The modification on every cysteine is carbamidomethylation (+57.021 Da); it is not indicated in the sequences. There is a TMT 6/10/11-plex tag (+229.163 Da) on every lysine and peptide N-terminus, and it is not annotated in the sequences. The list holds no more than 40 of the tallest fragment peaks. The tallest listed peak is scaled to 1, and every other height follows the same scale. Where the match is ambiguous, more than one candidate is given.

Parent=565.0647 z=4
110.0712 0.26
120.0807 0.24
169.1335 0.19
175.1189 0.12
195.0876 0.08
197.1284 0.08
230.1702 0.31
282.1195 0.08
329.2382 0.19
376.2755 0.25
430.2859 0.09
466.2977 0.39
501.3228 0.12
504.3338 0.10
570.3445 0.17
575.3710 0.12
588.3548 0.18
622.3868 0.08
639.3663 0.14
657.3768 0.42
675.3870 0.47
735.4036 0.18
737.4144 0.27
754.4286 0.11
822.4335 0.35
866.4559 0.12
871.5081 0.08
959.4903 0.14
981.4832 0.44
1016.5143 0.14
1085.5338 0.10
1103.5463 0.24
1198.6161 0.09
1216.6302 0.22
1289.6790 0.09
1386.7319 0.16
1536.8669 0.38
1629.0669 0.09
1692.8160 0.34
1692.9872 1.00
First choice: VTASSPVAVLSGHSCAQK (99%)
Explained intensity: 57%
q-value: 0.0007
From protein: IgGFc-binding protein (FCGBP, Q9Y6R7)
Protein positions: 214-231
Precursor neutral mass: 2256.230 Da
Assignments:
| m/z | ion |
|---|---|
| 110.0712 | immonium H |
| 169.1335 | int. PV-CO |
| 195.0876 | int. GH |
| 197.1284 | int. PV |
| 230.1702 | cleaved tag |
| 282.1195 | int. SGH |
| 329.2382 | b1 |
| 376.2755 | y1 |
| 430.2859 | b2 |
| 501.3228 | b3 |
| 504.3338 | y2 |
| 570.3445 | b4-H2O |
| 575.3710 | y3 |
| 588.3548 | b4 |
| 657.3768 | b5-H2O |
| 675.3870 | b5 |
| 735.4036 | y4 |
| 754.4286 | b6-H2O |
| 822.4335 | y5 |
| 871.5081 | b7 |
| 959.4903 | y6 |
| 1016.5143 | y7 |
| 1085.5338 | y8-H2O |
| 1103.5463 | y8 |
| 1198.6161 | y9-H2O |
| 1216.6302 | y9 |
| 1386.7319 | y11 |

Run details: Sample from Homo sapiens. Digestion was done with trypsin. Acquisition was done on Q Exactive HF-X. These are deconvoluted peaks, so an ion of higher charge, the precursor included, can appear at its 1+ m/z.